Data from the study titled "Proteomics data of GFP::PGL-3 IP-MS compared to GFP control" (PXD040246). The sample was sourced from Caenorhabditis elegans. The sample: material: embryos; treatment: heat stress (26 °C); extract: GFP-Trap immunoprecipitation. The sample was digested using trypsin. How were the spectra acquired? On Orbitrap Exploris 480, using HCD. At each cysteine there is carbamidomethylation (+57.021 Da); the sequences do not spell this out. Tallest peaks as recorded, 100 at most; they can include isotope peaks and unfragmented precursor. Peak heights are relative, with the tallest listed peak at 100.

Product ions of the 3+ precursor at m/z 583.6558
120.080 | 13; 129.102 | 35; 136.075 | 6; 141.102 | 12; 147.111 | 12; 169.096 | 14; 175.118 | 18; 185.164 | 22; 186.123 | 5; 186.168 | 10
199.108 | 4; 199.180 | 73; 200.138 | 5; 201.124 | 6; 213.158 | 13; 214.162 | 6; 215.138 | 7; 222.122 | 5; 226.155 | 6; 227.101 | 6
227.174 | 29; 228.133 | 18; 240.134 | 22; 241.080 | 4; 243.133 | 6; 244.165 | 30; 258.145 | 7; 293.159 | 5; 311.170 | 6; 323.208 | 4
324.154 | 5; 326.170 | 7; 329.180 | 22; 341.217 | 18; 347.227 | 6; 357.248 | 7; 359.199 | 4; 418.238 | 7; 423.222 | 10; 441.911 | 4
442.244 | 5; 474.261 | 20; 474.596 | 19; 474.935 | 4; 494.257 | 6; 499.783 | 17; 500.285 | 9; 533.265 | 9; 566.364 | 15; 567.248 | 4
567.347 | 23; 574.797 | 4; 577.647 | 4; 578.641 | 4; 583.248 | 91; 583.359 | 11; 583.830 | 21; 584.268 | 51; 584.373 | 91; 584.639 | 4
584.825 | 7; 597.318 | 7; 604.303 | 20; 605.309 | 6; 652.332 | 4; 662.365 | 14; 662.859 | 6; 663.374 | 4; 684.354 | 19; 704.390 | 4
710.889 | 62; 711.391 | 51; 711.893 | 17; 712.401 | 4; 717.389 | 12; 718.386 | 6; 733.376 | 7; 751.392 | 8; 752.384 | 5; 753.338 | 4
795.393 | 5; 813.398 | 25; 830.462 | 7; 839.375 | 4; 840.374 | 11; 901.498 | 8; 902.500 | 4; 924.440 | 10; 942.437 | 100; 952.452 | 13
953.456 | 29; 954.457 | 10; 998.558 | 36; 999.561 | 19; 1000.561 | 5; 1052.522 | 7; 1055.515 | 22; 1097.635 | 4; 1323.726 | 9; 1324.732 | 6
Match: EKAPPEVPALIADKDR
P(correct): 99%
Molecular formula: C77H129N21O25
Monoisotopic mass: 1747.9468 Da
Error: -0.7 ppm
Explained intensity: 34%
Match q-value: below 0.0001
Measured neutral mass: 1747.946 Da
Stretches of unproven order: E1-K2, P5-E6, K14-D15
Peak identities: 710.889 y13(2+), 711.391 y13(2+) M+1, 998.558 y9, 240.134 b2-H2O, 329.180 b3, 474.261 y13(3+), 604.303 y5, 999.561 y9 M+1, 474.596 y13(3+) M+1, 175.118 y1, 499.783 y9(2+), 711.893 y13(2+) M+2, 662.365 y12(2+), 717.389 y6, 423.222 int PPEV, 1323.726 y12, 500.285 y9(2+) M+1, 533.265 y4, 901.498 y8, 751.392 b7, 258.145 b2, 418.238 y3, 830.462 y7, 326.170 int PEV, 733.376 b7-H2O, 311.170 b3-H2O, 494.257 int PEVPA, 1324.732 y12 M+1, 718.386 y6 M+1, 605.309 y5 M+1, 324.154 int PPE, 1000.561 y9 M+2, 442.244 y8-H2O(2+), 577.647 parent-H2O(3+), 652.332 b6, 474.935 y13(3+) M+2, 359.199 y6(2+), 712.401 y13(2+) M+3, 902.500 y8 M+1, 1097.635 y10